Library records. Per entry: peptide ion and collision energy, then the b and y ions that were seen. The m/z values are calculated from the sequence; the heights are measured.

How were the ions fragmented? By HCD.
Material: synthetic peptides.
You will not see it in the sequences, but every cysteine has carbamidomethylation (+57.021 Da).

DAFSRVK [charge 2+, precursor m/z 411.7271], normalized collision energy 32
147.113, 34 y1
187.071, 21 b2
246.181, 4 y2
318.695, 31 y5++
354.214, 15 y6++
402.282, 4 y3
489.314, 68 y4
577.273, 6 b5
636.383, 100 y5
676.341, 40 b6
707.420, 8 y6

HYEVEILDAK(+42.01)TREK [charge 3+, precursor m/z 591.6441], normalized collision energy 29
147.113, 9 y1
301.130, 31 b2
329.645, 3 b5++
352.208, 9 y5++
386.187, 3 b6++
387.727, 45 y6++
430.172, 9 b3
432.257, 7 y3
442.729, 2 b7++
445.241, 26 y7++
501.783, 29 y8++
529.241, 24 b4
533.304, 35 y4
558.325, 12 y9++
622.846, 10 y10++
658.283, 89 b5
672.380, 14 y11++
703.410, 29 y5
736.901, 52 y12++
749.388, 3 b12++
771.367, 90 b6
774.447, 47 y6
813.910, 14 b13++
818.433, 69 y13++
884.451, 10 b7
889.474, 100 y7
999.478, 18 b8
1002.558, 35 y8
1070.515, 4 b9
1115.642, 6 y9
1244.684, 3 y10

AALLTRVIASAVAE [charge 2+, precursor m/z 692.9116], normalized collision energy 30
143.081, 7 b2
148.060, 35 y1
219.098, 95 y2
256.166, 17 b3
318.166, 13 y3
369.250, 4 b4
419.779, 13 b8++
455.298, 14 b9++
498.814, 15 b10++
534.332, 8 b11++
626.398, 8 b6
725.467, 16 b7
838.551, 37 b8
909.588, 30 b9
996.620, 25 b10
1067.657, 100 b11
1166.726, 68 b12
1237.763, 10 b13

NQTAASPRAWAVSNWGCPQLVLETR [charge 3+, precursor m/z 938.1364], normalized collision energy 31
175.119, 9 y1
243.109, 38 b2
276.167, 25 y2
344.156, 10 b3
405.209, 11 y3
415.194, 3 b4
478.282, 15 y8++
486.231, 3 b5
518.293, 26 y4
558.298, 4 y9++
573.263, 2 b6
577.789, 3 b11++
617.362, 17 y5
730.446, 19 y6
826.417, 2 b8
849.411, 2 b16++
858.504, 8 y7
897.454, 3 b9
955.557, 100 y8
1083.533, 8 b10
1115.588, 18 y9
1120.573, 11 y19++
1154.570, 10 b11
1164.089, 8 y20++
1172.609, 56 y10
1199.608, 16 y21++
1235.126, 20 y22++
1253.639, 12 b12
1285.650, 36 y23++
1340.671, 5 b13
1358.688, 11 y11
1454.714, 13 b14
1472.731, 5 y12
1559.763, 6 y13
1658.832, 2 y14
1697.814, 2 b16
1857.845, 1 b17

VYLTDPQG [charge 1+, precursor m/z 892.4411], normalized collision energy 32
204.098, 10 y2
263.139, 32 b2
301.151, 100 y3
376.223, 7 b3
416.178, 10 y4
477.271, 3 b4
517.225, 1 y5
592.298, 3 b5
630.309, 1 y6

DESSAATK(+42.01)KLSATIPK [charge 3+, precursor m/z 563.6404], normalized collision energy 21
244.166, 4 y2
245.077, 22 b2
332.109, 4 b3
429.276, 1 y8++
514.329, 1 y9++
529.334, 1 y5
564.853, 6 y10++
600.372, 11 y11++
616.366, 2 y6
635.890, 12 y12++
679.406, 23 y13++
722.922, 100 y14++
729.451, 1 y7

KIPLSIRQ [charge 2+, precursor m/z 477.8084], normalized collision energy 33
147.076, 2 y1
242.186, 9 b2
357.219, 41 y6++
413.761, 1 y7++
416.262, 1 y3
503.294, 15 y4
616.378, 8 y5
713.430, 100 y6
826.515, 4 y7

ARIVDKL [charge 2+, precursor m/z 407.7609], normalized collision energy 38
132.102, 19 y1
228.146, 29 b2
260.197, 6 y2
341.230, 20 b3
375.224, 2 y3
440.298, 29 b4
474.292, 2 y4
555.325, 100 b5
683.420, 18 b6

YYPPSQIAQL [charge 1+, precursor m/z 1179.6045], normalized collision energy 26
327.134, 2 b2
736.330, 4 b6
756.425, 2 y7
849.414, 9 b7
853.478, 100 y8
920.451, 5 b8
1048.510, 6 b9